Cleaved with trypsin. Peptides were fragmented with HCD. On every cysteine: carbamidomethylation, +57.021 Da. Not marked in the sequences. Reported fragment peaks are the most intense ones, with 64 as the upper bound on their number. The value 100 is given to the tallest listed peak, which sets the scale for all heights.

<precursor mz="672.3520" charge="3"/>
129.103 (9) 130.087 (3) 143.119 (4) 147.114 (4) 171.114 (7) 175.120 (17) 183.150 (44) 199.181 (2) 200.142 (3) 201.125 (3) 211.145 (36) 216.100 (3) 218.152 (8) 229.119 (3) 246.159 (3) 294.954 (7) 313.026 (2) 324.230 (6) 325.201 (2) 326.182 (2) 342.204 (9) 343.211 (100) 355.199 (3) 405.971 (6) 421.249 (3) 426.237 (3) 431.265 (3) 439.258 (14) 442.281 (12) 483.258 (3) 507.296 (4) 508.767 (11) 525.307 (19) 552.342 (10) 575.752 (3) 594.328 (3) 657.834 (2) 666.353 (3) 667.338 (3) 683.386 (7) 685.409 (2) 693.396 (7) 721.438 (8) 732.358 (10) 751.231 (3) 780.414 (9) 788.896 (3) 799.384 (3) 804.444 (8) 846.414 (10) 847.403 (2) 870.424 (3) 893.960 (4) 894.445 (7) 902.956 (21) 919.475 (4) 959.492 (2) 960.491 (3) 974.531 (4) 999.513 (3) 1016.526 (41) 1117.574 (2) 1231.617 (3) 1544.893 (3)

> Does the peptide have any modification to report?
No modification to report.

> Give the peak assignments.
147.114 = y1, 218.152 = y2, 431.265 = y4, 804.444 = y7, 919.475 = y8, 1016.526 = y9, 508.767 = y9++, 1117.574 = y10, 1231.617 = y11, 732.358 = y13++, 788.896 = y14++, 846.414 = y15++, 902.956 = y16++, 959.492 = y17++, 211.145 = b2, 324.230 = b3, 439.258 = b4, 552.342 = b5, 683.386 = b6, 129.103 = y1-H2O, 130.087 = y1-NH3, 200.142 = y2-H2O, 201.125 = y2-NH3, 657.834 = y12-H2O++, 894.445 = y16-NH3++, 421.249 = b4-H2O, 183.150 = a2, 666.353 = precursor-H2O+++, 143.119 = internal-VA-CO, 171.114 = internal-VA, 216.100 = internal-TN, 229.119 = internal-ID, 342.204 = internal-LID

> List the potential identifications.
PLIDLMTNTPDMNKNVAK (firm, 99%)

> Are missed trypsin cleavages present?
1 left uncut: after K14.

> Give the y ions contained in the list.
y1, y2, y4, y7, y8, y9, y10, y11, y13, y14, y15, y16 and y17.

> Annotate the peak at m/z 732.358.
m/z 732.358 represents y13++, namely the last 13 residues (MTNTPDMNKNVAK), charge 2+.